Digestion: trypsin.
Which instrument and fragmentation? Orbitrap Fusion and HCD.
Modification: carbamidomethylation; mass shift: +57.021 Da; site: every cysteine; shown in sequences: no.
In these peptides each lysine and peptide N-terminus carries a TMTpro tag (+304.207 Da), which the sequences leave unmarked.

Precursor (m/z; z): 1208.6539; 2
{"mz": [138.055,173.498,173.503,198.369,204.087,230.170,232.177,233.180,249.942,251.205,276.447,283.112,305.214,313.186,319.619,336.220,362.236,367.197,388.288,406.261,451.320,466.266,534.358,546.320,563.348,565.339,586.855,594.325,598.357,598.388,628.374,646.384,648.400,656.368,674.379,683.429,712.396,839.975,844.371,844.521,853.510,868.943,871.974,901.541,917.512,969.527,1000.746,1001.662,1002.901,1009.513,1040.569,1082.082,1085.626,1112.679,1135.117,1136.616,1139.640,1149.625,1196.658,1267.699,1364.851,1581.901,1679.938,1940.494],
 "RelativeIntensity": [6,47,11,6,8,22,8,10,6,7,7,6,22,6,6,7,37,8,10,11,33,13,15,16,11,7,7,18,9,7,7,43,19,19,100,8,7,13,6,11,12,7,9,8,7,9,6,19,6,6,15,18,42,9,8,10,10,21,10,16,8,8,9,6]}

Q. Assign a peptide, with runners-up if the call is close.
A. GPSQPPTAVQPSGPVNM(ox)K
Est. probability: 0.90

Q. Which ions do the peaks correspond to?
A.
ion	m/z
whole tag	305.21
b1+	362.24
int PPTA	367.20
y1+	451.32
int PPTAV	466.27
y2-CH4SO+	534.36
b3+	546.32
int PPTAVQ	594.33
y2+	598.36
a4+	646.38
y3-CH4SO+	648.40
b4-H2O+	656.37
b4+	674.38
y3+	712.40
y14-CH4SO++	839.98
y5-CH4SO+	844.52
y14++	871.97
y6-CH4SO+	901.54
b7+	969.53
b8+	1040.57
y8-CH4SO+	1085.63
b9+	1139.64
y8+	1149.63
b10+	1267.70
y13-CH4SO+	1581.90

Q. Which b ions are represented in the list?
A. b1, b3, b4, b7, b8, b9 and b10.